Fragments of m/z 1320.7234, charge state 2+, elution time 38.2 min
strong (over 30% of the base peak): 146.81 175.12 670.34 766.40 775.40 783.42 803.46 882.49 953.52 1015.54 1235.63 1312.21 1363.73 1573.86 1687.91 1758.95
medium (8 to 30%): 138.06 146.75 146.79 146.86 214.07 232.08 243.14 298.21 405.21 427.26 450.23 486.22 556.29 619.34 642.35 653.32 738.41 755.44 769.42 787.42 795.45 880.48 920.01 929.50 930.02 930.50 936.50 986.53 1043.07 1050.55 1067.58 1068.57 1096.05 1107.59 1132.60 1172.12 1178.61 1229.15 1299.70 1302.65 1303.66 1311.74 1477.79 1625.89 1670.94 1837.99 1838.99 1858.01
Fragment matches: y_1 = 175.12; y_3 = 405.21; y_5 = 619.34; y_7 = 803.46; y_9 = 1015.54; y_10 = 1178.61; y_11 = 1235.63; y_12 = 1363.73; y_14 = 1573.86; y_14 2+ = 787.42; y_15 = 1687.91; y_16 = 1758.95; y_17 = 1858.01; y_17 2+ = 929.50; y_19 2+ = 1043.07; y_20 2+ = 1107.59; y_21 2+ = 1172.12; b_3 = 298.21; b_4 = 427.26; b_5 = 556.29; b_6 = 670.34; b_7 = 783.42; b_8 = 882.49; b_9 = 953.52; b_10 = 1067.58; b_15 = 1625.89; b_17 = 1837.99; b_6-NH3 = 653.32; b_7-NH3 = 766.40; b_9-NH3 = 936.50; b_10-NH3 = 1050.55; a_6 = 642.35; p-NH3 2+ = 1312.21; int(LE) = 243.14; int(LEEN) = 486.22; b_17 isotope = 1838.99
Assignment: ALLEENIVANPIKGYPDALTLTER
Posterior probability: 0.99
Modifications: none
Share of listed intensity explained: 68%
Bonds covered: 16 of 23
Precursor neutral mass: 2639.432 Da
Stretches of unproven order: A1-L3, P11-I12, P16-D17, A18-L19, T20-L21, T22-E23

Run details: Organisms in this study: Cellulophaga lytica and Pseudosulfitobacter pseudonitzschiae. Sample details: material: cells from agar colonies; medium: RMAR agar (1.2% agar). The digest was prepared with trypsin. Acquisition details: instrument Orbitrap Exploris 480, fragmentation HCD.